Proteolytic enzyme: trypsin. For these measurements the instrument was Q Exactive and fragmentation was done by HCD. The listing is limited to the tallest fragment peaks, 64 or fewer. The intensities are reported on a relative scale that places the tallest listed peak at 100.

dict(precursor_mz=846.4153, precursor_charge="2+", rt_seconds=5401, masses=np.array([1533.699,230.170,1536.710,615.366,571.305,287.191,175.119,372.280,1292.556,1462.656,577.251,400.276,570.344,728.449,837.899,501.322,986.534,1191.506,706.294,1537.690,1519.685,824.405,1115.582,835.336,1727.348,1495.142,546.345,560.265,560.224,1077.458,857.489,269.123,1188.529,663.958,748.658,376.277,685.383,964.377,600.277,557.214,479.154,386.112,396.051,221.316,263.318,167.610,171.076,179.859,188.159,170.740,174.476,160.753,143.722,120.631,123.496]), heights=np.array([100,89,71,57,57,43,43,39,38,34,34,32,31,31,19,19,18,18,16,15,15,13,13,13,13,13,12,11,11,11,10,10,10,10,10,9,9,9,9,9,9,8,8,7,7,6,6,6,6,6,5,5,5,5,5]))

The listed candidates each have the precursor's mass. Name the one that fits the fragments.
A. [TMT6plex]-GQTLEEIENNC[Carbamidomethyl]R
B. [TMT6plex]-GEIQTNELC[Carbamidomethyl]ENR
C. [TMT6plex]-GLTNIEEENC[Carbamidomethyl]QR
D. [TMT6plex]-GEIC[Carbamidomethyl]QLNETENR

Option: C; peptide: [TMT6plex]-GLTNIEEENC[Carbamidomethyl]QR.

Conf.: secure
Labelled peaks: y1 +R (175.12), y4 +NC[Carbamidomethyl]Q (577.25), y5 +E (706.29), y6 +E (835.34), y7 +E (964.38), y8 +I (1077.46), y9 +N (1191.51), y10 +T (1292.56), b1 +[TMT6plex]-G (287.19), b2 +L (400.28), b3 +T (501.32), b4 +N (615.37), b5 +I (728.45), b6 +E (857.49), b7 +E (986.53), b8 +E (1115.58), y4-17 (560.22), a2 (372.28), p-17(2+) (837.90), tag ion (230.17)